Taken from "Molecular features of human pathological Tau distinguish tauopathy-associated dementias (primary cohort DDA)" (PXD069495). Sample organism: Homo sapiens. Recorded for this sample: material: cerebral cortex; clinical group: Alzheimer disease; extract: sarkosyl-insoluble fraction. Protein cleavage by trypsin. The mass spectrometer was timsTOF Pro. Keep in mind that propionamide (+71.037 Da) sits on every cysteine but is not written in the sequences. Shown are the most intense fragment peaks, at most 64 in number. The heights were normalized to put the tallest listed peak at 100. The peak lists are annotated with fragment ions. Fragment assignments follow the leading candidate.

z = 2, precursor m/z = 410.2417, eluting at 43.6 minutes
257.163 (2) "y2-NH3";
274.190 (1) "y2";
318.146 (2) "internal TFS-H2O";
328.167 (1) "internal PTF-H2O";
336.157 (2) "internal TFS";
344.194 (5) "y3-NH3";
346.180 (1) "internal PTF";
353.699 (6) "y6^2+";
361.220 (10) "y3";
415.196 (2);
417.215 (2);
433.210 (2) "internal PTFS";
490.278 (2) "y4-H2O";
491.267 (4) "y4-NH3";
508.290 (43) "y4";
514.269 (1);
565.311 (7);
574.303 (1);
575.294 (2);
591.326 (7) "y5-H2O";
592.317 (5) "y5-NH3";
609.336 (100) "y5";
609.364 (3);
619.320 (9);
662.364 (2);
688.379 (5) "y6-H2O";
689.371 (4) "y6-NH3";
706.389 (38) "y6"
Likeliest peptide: LPTFSVR [firm]
Monoisotopic mass: 818.4650 Da
Error: +4.6 ppm
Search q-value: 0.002
From protein: Proteasome subunit beta type-2 (PSMB2, P49721)
Precursor neutral mass: 818.469 Da
Specificity: one end was not made by the enzyme
Residues whose order the peaks leave open: V6-R7